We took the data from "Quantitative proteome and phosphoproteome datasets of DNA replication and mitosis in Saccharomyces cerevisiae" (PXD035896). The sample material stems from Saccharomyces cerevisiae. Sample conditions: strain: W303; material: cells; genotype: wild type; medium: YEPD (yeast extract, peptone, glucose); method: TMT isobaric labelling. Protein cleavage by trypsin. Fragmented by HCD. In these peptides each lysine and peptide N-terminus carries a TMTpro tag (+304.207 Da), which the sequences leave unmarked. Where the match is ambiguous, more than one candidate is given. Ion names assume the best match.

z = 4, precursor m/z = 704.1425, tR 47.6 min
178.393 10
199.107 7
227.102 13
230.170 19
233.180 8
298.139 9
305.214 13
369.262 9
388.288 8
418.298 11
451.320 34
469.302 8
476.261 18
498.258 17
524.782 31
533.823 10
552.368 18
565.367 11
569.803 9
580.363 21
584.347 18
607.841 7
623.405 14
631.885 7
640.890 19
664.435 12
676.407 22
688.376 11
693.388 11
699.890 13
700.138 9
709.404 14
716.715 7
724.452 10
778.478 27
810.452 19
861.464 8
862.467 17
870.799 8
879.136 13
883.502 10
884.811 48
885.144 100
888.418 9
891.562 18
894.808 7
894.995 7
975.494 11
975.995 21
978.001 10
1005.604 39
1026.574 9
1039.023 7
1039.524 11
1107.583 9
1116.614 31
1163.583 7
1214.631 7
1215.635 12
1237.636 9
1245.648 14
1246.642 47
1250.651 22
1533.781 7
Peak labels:
y1 +K 451.32
y2 +T 552.37
y3 +A 623.41
y4 +T 724.45
y7 +SNT 1026.57
y8 +D(na) 1163.58
y11 +AWL 1533.78
y16++ 1039.02
b1++ +K 369.26
b3++ +AE 469.30
b4++ +E 533.82
b5++ +T 584.35
b6++ +I 640.89
b7++ +A 676.41
b6-H2O++ 631.89
parent-NH3++++ 699.89
tag ion 305.21
parent-NH3++++ isotope 700.14
y16++ isotope 1039.52
Ranked matches:
1) KAEETIAWLDSNTTATK + a sodium ion in place of a proton (+21.982 Da) (site open): 0.90
Organism: Saccharomyces cerevisiae